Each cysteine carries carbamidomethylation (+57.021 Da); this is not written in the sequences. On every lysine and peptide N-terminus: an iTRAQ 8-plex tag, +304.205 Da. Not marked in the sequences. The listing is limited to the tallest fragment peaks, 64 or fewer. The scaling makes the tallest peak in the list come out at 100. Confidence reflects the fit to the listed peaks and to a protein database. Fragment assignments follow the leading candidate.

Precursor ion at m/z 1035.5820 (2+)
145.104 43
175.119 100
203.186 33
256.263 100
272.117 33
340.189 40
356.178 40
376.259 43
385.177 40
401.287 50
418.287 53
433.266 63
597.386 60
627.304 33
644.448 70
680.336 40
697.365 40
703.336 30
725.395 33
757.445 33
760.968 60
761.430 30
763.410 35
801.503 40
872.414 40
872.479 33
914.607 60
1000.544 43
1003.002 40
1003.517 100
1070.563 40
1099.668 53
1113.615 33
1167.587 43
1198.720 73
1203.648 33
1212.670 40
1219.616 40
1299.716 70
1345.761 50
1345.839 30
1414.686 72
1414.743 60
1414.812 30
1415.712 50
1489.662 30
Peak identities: 175.119 [y1 +R]; 401.287 [y3 +II]; 757.445 [y6 +LQD]; 1099.668 [y10]; 1198.720 [y11 +V]; 1345.761 [y12 +F]; 433.266 [b1 +Q]; 1070.563 [b6]; 1212.670 [b8 +AA]
Sequences that fit:
* QEYFVVAATLQDIIR (almost certain, 99%)
PTMs: only the fixed ones
Calculated monoisotopic mass: 2069.1464 Da
Mass error: +1.5 ppm
Matched intensity: 23%
Backbone bonds with an ion: 9 of 14
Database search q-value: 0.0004
Observed mass: 2069.149 Da
Order not shown by the fragments: E2-Y3, L10-D12

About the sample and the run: The sample material stems from Felis catus. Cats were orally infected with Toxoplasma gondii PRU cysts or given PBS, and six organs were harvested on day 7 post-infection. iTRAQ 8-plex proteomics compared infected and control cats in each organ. Recorded for this sample: time: 7 days post-infection. Digestion: trypsin. Spectra were acquired on TripleTOF 5600.